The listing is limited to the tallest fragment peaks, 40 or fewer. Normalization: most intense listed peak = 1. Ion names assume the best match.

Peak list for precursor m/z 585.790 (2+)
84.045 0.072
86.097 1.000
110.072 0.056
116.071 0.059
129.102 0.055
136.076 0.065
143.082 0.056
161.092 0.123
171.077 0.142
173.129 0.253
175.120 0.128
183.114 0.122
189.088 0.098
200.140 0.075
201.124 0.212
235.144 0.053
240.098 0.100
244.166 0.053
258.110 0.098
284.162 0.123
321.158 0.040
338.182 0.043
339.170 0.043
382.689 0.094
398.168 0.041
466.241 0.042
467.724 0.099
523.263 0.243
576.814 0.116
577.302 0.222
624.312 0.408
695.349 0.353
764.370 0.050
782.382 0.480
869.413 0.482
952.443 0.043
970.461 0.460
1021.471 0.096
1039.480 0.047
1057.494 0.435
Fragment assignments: 175.120 y1 | 338.182 y2 | 466.241 y3 | 523.263 y4 | 624.312 y5 | 695.349 y6 | 782.382 y7 | 869.413 y8 | 970.461 y9 | 1057.494 y10 | 201.124 b2 | 321.158 y2-17 | 339.170 y6-18^2+ | 764.370 y7-18 | 382.689 y7-18^2+ | 952.443 y9-18 | 1039.480 y10-18 | 183.114 b2-18 | 284.162 b3-18 | 173.129 a2 | 161.092 int(ST-28) | 171.077 int(ST-18) | 189.088 int(ST) | 84.045 Imm-Q-17 | 86.097 Imm-L/I | 136.076 Imm-Y
Ranking:
1. ISTSSATGQYR (0.99)
PTMs: none
Chemical formula: C48H79N15O19
Bonds covered: 10 of 10
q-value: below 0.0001
Residues the ladder does not order: none

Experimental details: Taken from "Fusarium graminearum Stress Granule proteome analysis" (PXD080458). The sample analysed here came from Fusarium graminearum. Experimental condition: extract: stress granule-enriched fraction. Digest: trypsin. Mass spectrometer: Q Exactive.